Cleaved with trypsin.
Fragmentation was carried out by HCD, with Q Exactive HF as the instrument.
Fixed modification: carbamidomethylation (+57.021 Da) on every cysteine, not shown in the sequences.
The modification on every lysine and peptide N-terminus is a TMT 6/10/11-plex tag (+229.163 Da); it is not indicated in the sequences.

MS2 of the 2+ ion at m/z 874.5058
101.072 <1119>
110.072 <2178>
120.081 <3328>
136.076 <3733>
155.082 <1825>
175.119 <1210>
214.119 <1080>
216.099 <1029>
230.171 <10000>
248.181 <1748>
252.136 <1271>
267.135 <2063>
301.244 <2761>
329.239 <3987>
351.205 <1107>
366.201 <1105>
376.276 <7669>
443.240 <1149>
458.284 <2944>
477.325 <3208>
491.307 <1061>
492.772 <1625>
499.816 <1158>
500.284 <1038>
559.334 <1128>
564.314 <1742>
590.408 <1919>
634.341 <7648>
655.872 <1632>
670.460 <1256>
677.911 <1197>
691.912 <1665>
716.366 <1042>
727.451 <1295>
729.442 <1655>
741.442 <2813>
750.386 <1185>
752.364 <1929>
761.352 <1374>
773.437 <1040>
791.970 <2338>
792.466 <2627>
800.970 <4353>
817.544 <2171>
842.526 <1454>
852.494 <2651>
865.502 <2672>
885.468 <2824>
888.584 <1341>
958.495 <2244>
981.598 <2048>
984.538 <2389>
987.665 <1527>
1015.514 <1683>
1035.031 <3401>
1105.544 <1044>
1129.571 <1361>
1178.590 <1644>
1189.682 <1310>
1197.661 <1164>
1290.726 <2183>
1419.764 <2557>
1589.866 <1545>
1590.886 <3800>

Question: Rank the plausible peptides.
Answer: VETGILRPGMVVTF (confidence 0.99)

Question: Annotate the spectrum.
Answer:
mz,ion
267.135,y2
366.201,y3
750.386,y7
1189.682,y11
1290.726,y12
1419.764,y13
329.239,b1
458.284,b2
559.334,b3
729.442,b5
842.526,b6
499.816,b7 2+
691.912,b11 2+
741.442,b12 2+
791.970,b13 2+
981.598,b7-NH3
491.307,b7-NH3 2+
301.244,a1
865.502,p-H2O 2+
120.081,Imm-F
230.171,cleaved tag
792.466,b13 2+ iso1

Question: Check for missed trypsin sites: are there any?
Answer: Count: 0.